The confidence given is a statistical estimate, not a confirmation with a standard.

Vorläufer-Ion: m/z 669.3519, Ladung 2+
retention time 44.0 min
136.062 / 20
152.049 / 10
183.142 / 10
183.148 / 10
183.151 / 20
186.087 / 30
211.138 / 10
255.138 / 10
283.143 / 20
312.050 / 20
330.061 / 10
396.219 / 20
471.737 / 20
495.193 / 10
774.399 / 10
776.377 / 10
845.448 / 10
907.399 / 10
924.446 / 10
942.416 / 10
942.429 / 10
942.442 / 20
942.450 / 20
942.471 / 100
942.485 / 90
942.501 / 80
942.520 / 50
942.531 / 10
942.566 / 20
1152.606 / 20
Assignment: ANPIPAASGNGNVR 0.90
Modifications: none | Calculated monoisotopic mass: 1336.6848 Da | Matched intensity: 33% | Backbone bonds with an ion: 4 of 13 | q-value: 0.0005
Assigned peaks: y10 (942.471), b2 (186.087), b3 (283.143), b4 (396.219), y10²⁺ (471.737), y12 (1152.606), y8 (774.399), y10-H2O (924.446)

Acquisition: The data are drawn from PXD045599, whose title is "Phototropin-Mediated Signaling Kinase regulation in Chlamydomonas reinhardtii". The sample was sourced from Chlamydomonas reinhardtii. Digestion protease: trypsin. Recorded on TripleTOF 5600.